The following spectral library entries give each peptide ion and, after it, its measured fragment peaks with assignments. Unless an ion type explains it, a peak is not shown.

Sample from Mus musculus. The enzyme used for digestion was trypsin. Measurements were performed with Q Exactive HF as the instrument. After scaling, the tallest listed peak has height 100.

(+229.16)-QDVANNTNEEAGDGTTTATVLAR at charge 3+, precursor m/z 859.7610
{175.119, 71} <y1>
{185.165, 99} <internal VL-CO>
{213.160, 39} <internal VL>
{215.103, 16} <internal DV>
{216.098, 29} <internal NT>
{226.082, 28} <internal NE-H2O>
{229.130, 17} <y2-NH3>
{230.171, 31} <tag ion>
{244.093, 100} <internal NE>
{246.156, 21} <y2>
{286.140, 14} <internal DVA>
{342.213, 15} <y3-NH3>
{359.240, 33} <y3>
{373.135, 14} <internal NEE>
{458.308, 27} <y4>
{559.357, 51} <y5>
{630.394, 70} <y6>
{731.441, 73} <y7>
{832.488, 87} <y8>
{933.537, 25} <y9>
{972.546, 12} <y10-H2O>
{990.558, 91} <y10>
{1105.585, 22} <y11>
{1144.595, 19} <y12-H2O>
{1162.607, 60} <y12>
{1215.632, 17} <y13-H2O>
{1233.643, 21} <y13>
Est. probability: 99%

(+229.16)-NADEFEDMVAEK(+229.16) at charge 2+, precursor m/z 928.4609
{120.081, 6} <Imm-F>
{230.170, 100} <tag ion>
{316.218, 6} <a1>
{344.213, 20} <b1>
{376.276, 44} <y1>
{387.255, 6} <a2>
{415.250, 8} <b2>
{505.318, 8} <y2>
{530.277, 33} <b3>
{576.356, 16} <y3>
{631.325, 6} <a4>
{659.320, 16} <b4>
{806.388, 7} <b5>
{806.464, 8} <y5>
{1050.455, 26} <b7>
{1181.497, 12} <b8>
Est. probability: 99%